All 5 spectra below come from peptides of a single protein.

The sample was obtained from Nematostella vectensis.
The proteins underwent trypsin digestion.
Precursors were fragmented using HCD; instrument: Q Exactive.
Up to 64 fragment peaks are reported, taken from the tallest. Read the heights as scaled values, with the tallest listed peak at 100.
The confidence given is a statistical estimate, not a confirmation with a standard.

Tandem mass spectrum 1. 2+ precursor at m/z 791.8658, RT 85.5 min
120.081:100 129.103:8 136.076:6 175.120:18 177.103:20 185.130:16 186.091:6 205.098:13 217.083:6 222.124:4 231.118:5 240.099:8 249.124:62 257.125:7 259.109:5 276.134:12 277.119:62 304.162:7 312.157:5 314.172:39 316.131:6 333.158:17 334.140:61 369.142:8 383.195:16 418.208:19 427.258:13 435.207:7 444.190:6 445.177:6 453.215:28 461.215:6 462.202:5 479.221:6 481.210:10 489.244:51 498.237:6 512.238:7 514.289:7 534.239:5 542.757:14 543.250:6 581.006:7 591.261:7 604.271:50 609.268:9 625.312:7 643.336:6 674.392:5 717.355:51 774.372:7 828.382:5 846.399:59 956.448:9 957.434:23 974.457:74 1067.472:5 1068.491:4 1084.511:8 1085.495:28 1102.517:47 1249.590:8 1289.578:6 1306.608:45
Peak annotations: y1 175.120 | y2 304.162 | y3 418.208 | y4 489.244 | y5 604.271 | y6 717.355 | y7 846.399 | y8 974.457 | y9 1102.517 | y10 1249.590 | y11 1306.608 | b2 277.119 | b3 334.140 | b4 481.210 | b5 609.268 | y7-H2O 828.382 | y8-H2O 956.448 | y8-NH3 957.434 | y8-NH3^2 479.221 | y9-H2O 1084.511 | y9-NH3 1085.495 | y9-H2O^2 542.757 | y9-NH3^2 543.250 | y11-NH3 1289.578 | b2-H2O 259.109 | b3-H2O 316.131 | b5-H2O 591.261 | a2 249.124 | a4 453.215 | int GF-CO 177.103 | int GF 205.098 | int QQ 257.125 | int FQ 276.134 | int GFQ 333.158 | int GFQQ 461.215 | int EGFQ 462.202 | F immonium 120.081
Candidate: FEGFQQELDANER - 99%

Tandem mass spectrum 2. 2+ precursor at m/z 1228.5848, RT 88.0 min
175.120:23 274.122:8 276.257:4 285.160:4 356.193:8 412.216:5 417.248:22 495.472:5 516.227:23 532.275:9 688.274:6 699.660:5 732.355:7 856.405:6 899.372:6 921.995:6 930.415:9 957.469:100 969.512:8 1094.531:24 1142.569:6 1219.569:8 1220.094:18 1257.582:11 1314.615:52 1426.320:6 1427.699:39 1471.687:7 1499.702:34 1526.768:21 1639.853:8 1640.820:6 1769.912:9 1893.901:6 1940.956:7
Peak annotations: y1 175.120 | y3 417.248 | y4 532.275 | y6 732.355 | y8 957.469 | y9 1094.531 | y10 1257.582 | y11 1314.615 | y12 1427.699 | y13 1526.768 | y14 1639.853 | y17 1940.956 | b2 274.122 | b4 516.227 | b6 688.274 | b13 1499.702
Candidate: IC[Carbamidomethyl]NQGDELVLGYHPQAEDIER - 99%

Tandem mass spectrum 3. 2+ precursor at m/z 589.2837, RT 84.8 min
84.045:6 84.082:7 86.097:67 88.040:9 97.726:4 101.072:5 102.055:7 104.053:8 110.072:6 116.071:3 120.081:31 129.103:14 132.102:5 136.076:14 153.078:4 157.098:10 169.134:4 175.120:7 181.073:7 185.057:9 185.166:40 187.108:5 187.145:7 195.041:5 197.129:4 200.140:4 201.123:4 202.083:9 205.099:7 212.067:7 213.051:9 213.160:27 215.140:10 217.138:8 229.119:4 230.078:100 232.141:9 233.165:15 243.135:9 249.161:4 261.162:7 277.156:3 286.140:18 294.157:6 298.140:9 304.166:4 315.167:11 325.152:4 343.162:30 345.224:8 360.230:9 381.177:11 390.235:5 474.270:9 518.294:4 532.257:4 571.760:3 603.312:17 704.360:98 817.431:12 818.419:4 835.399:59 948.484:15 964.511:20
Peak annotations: y1 175.120 | y2 232.141 | y3 345.224 | y4 474.270 | y5 603.312 | y6 704.360 | y7 835.399 | y8 948.484 | b2 230.078 | b3 343.162 | b2-H2O 212.067 | b2-NH3 213.051 | b3-H2O 325.152 | a1 88.040 | a2 202.083 | a3 315.167 | int EL-CO 215.140 | int EL 243.135 | E-H2O immonium 84.045 | L/I immonium 86.097 | E immonium 102.055 | M immonium 104.053
Candidate: DNLMTEELGR - 99%

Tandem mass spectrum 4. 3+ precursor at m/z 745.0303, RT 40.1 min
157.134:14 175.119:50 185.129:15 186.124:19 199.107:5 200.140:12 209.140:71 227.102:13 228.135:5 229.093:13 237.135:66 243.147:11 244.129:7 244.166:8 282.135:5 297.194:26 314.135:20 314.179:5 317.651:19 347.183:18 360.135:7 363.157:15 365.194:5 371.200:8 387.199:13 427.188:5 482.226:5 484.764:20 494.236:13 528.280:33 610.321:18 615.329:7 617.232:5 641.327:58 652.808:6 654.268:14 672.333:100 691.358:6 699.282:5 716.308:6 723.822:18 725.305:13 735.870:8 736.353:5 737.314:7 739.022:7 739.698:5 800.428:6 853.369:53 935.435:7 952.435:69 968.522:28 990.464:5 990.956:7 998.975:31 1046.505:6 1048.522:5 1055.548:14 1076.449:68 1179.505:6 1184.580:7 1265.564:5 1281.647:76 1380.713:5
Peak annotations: y1 175.119 | y3 387.199 | y6 672.333 | y7 800.428 | y9 968.522 | y9^2 484.764 | y10 1055.548 | y10^2 528.280 | y12 1281.647 | y12^2 641.327 | y13 1380.713 | y18^2 998.975 | y19^2 1048.522 | b2 237.135 | b3 365.194 | b4 494.236 | b5 654.268 | b6 725.305 | b6^2 363.157 | b7 853.369 | b7^2 427.188 | b8 952.435 | b11 1265.564 | y18-NH3^2 990.464 | b3-H2O 347.183 | a2 209.140 | precursor-H2O^3 739.022 | int TP 199.107 | int AK 200.140 | int PE 227.102 | int VQ 228.135 | int PAK 297.194 | int PES 314.135 | int C[Carbamidomethyl]AQ 360.135 | int PESPA 482.226 | int PESPAK 610.321
Candidate: HVQEC[Carbamidomethyl]AQVPESPAKPSTPDR - 99%

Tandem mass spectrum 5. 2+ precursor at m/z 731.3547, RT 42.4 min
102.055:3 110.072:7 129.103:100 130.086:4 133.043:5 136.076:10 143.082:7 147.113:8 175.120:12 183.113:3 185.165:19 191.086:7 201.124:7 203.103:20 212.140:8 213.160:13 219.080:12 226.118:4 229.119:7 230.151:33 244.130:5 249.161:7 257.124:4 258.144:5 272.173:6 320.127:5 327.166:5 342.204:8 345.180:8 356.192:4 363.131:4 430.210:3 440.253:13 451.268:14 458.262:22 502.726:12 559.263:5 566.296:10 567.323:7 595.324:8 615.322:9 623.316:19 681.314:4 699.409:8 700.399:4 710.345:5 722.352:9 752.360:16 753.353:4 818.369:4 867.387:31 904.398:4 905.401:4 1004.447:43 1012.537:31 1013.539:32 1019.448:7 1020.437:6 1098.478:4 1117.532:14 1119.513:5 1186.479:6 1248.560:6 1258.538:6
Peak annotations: y1 175.120 | y3 451.268 | y4 566.296 | y6 752.360 | y7 867.387 | y8 1004.447 | y8^2 502.726 | y9 1117.532 | y10^2 623.316 | b3 345.180 | b4 458.262 | b5 595.324 | b6 710.345 | b3-H2O 327.166 | b4-H2O 440.253 | a5 567.323 | precursor-H2O^2 722.352 | H immonium 110.072 | Y immonium 136.076
Candidate: TDKLHDADDLYR - 99%

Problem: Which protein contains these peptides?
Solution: Spectrin beta chain (NEMVEDRAFT_v1g165235, A7S1C0).